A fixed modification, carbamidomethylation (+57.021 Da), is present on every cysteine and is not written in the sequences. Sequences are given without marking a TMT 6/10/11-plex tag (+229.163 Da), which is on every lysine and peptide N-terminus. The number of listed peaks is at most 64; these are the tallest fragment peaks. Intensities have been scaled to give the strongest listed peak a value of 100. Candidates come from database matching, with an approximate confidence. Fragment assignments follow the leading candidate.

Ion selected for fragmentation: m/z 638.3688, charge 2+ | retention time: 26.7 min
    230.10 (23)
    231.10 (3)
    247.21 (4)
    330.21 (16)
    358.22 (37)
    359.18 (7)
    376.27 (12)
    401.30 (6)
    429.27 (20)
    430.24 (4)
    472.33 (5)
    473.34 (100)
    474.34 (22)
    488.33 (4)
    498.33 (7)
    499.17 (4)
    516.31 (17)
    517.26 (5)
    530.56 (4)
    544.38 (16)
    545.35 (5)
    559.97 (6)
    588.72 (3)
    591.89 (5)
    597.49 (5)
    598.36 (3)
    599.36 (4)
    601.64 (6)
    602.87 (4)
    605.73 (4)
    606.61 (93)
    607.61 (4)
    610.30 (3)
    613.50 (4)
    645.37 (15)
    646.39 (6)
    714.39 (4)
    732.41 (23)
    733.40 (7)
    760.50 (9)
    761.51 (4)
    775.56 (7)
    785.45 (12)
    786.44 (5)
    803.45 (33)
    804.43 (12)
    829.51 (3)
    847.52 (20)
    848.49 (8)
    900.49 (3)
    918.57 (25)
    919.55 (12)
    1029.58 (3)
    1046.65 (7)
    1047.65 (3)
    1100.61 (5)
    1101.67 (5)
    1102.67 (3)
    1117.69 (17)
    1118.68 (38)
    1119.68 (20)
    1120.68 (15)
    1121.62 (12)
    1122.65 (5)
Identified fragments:
y1 +K: 376.27
y2 +P: 473.34
y3 +A: 544.38
y5 +ES: 760.50
y6 +S: 847.52
y7 +A: 918.57
b1 +Q: 358.22
b2 +A: 429.27
b3 +S: 516.31
b4 +E: 645.37
b5 +S: 732.41
b6 +A: 803.45
y4-H2O: 613.50
y6-H2O: 829.51
b3-H2O: 498.33
b5-H2O: 714.39
b6-H2O: 785.45
a1: 330.21
a2: 401.30
a3: 488.33
b2 13C: 430.24
y2 13C: 474.34
b3 13C: 517.26
y3 13C: 545.35
b4 13C: 646.39
b5 13C: 733.40
y5 13C: 761.51
b6 13C: 804.43
y6 13C: 848.49
y7 13C: 919.55
Candidate: QASESAPK, 99%
Modifications: only the fixed ones; Elemental formula: C49[13C]8H96N12[15N]2O18; Precursor mass error: -0.4 ppm; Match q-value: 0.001; Neutral mass: 1274.723 Da; Residues whose order the peaks leave open: none

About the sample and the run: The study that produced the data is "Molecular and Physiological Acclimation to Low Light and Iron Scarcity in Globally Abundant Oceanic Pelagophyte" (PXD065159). This sample is of Pelagomonas calceolata origin. Proteolysis: trypsin. Acquired on LTQ Orbitrap Velos with CID. Expect fragment mass errors of up to 0.5 m/z.